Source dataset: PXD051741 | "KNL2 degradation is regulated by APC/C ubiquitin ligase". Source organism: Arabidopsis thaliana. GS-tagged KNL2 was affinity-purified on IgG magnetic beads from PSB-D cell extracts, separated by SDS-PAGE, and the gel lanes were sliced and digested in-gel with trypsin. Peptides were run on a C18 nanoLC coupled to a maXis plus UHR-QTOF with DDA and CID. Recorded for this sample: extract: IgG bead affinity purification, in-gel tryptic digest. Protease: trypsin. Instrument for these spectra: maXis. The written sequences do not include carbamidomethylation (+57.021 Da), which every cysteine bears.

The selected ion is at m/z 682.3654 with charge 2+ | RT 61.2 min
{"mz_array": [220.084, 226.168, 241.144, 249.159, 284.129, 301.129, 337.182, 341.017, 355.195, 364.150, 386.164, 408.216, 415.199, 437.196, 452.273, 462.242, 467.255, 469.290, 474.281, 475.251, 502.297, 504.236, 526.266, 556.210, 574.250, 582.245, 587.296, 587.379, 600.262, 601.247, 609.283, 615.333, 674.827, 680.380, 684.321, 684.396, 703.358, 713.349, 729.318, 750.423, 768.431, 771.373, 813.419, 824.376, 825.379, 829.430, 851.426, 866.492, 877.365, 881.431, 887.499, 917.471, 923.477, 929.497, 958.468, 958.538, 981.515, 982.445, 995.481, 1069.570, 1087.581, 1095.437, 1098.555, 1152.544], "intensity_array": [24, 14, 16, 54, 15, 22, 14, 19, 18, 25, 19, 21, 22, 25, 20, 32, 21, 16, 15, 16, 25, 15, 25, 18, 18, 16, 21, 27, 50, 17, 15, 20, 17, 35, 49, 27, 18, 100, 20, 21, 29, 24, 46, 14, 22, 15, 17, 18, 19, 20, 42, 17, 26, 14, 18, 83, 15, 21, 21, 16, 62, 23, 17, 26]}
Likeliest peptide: LYEANWLDLVK
Conf.: 90%
Other candidates: n/a
Mods: none
Mass error: -1.5 ppm
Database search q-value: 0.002
Precursor neutral mass: 1362.716 Da
Interpreted peaks: 958.538 is y8, 1087.581 is y9, 249.159 is a2, 887.499 is y7, 587.379 is y5, 574.250 is b5-NH3, 1069.570 is y9-H2O